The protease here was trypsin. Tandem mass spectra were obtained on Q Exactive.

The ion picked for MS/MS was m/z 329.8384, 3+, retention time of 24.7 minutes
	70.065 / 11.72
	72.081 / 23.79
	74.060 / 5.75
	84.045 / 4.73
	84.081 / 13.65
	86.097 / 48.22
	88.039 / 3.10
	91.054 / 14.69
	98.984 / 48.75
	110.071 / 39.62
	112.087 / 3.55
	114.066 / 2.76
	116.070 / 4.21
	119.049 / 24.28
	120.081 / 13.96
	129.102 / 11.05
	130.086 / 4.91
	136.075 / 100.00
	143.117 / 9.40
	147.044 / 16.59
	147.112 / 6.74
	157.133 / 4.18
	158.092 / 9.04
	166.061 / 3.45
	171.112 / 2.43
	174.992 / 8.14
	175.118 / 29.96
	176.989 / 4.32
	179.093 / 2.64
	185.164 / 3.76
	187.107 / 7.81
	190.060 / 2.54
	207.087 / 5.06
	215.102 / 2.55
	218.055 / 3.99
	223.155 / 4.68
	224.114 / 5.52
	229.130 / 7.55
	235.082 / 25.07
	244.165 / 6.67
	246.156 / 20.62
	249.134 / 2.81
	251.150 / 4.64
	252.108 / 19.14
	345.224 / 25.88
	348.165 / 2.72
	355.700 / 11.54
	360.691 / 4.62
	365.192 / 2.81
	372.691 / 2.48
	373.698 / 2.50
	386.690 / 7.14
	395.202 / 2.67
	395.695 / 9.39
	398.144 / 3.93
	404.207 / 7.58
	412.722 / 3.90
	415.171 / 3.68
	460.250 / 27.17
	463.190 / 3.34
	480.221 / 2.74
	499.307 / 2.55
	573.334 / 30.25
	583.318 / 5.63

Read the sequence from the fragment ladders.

The precursor m/z of 329.8384 at charge 3+ translates to a neutral mass of 986.493 Da.

With water plus a proton (19.018) as the starting point, the y ladder from the C-terminus reads:
y1 175.118: +156.100 = R
y2 246.156: +71.038 = A
y3 345.224: +99.068 = V
y4 460.250: +115.026 = D
y5 573.334: +113.084 = L/I
Remainder from the last y ion to MH+: 414.17 = a stretch that the mass alone does not identify

What the steps support is [414.17]LDVAR; they leave the rest open. Mass does not tell L from I, so L stands for either.

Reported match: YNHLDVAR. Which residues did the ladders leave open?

The gap of 414.17 is YNH, calculated 414.165.
Whole peptide: calculated 986.493 Da, measured 986.493.

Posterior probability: 99%
Ions assigned:
Y immonium: 136.075
L/I immonium: 86.097
H immonium: 110.071
y5: 573.334
y1: 175.118
y4: 460.250
y3: 345.224
V immonium: 72.081
y2: 246.156
internal-NH: 252.108
y6++: 355.700
internal-VA-CO: 143.117
y1-NH3: 158.092
internal-DV-CO: 187.107
y7-NH3++: 404.207
y2-NH3: 229.130
internal-NH-CO: 224.114
internal-HL-CO: 223.155
internal-HL: 251.150
b3-NH3: 398.144
y7++: 412.722
b3: 415.171
R-NH3 immonium: 112.087
D immonium: 88.039
internal-NHL: 365.192
internal-NHLD: 480.221
internal-DV: 215.102
internal-VA: 171.112